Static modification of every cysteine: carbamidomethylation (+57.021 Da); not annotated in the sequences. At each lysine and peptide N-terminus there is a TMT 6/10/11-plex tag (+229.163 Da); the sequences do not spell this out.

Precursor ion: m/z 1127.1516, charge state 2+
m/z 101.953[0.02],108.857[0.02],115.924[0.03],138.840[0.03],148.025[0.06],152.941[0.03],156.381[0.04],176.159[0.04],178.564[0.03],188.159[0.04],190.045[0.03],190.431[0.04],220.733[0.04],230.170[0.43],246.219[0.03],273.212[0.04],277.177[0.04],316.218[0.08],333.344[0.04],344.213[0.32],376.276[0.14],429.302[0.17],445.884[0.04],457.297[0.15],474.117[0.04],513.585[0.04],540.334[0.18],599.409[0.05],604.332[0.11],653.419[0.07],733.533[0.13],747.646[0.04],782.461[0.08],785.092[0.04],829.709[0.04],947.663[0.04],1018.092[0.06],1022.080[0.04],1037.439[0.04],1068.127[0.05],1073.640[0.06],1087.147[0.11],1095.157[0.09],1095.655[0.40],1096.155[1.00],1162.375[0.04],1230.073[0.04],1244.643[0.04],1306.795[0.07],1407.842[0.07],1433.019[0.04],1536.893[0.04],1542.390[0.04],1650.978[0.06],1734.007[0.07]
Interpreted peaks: 376.276 -> y1 +K; 733.533 -> y2 +K; 947.663 -> y4 +TI; 1306.795 -> y7 +TEE; 1407.842 -> y8 +T; 1536.893 -> y9 +E; 344.213 -> b1 +N; 457.297 -> b2 +L; 604.332 -> b3 +M[Oxidation]; 540.334 -> b3-CH4SO; 653.419 -> b4-CH4SO; 782.461 -> b5-CH4SO; 316.218 -> a1; 429.302 -> a2; 1095.157 -> precursor-CH4SO++; 230.170 -> tag ion
Assignment: NLM[Oxidation]IETTEETIKK, probability 99%
Modifications: oxidation on M3 | Theoretical neutral mass: 2252.2906 Da | Error: -0.9 ppm | Intensity explained: 42% | Backbone bonds with an ion: 9 of 12 | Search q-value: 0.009 | Protein: RNA-binding protein 47 (Rbm47, Q91WT8) | Position in protein: 252-264 | Organism: Mus musculus

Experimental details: Sample source (organism): Mus musculus. The sample: strain: C57BL/6J; genotype: wild type. Digest: trypsin. The instrument used was Orbitrap Fusion Lumos.